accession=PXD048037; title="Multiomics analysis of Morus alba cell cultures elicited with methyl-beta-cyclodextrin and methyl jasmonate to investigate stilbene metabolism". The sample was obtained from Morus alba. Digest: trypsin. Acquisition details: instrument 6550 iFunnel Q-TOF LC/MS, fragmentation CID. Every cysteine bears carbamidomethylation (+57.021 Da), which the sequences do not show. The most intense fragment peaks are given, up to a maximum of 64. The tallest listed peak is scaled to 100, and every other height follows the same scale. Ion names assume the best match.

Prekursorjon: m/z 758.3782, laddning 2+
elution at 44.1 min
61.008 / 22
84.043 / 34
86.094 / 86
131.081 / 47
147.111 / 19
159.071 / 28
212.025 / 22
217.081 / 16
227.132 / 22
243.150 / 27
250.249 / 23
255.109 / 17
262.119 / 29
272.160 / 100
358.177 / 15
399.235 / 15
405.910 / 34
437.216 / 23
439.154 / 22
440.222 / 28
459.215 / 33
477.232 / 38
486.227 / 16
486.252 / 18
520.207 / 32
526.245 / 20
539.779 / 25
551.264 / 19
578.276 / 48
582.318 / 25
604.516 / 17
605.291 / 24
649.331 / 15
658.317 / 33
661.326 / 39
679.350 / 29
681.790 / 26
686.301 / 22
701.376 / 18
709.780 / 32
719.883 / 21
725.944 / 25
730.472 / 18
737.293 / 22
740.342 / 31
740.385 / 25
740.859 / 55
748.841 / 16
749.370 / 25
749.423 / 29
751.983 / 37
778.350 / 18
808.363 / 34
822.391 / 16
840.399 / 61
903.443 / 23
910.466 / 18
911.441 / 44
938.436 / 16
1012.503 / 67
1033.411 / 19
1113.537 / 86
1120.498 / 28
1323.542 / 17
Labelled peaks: 86.094 -> immonium L/I, 131.081 -> a2, 147.111 -> y1, 272.160 -> b3, 459.215 -> y4-H2O, 477.232 -> y4, 578.276 -> y5, 605.291 -> b6, 658.317 -> b7-H2O, 679.350 -> y12^2, 749.370 -> parent-H2O^2, 822.391 -> y7-H2O, 840.399 -> y7, 911.441 -> y8, 1012.503 -> y9, 1113.537 -> y10
Match: SALMTTAYVTDNTK
Probability correct: 0.90
Mods: none | Matched intensity: 40% | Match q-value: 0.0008 | Protein: Subtilisin-like protease (L484_027403, W9R6D5) | Observed mass: 1514.742 Da | Order not shown by the fragments: S1-A2, Y8-V9, D11-T13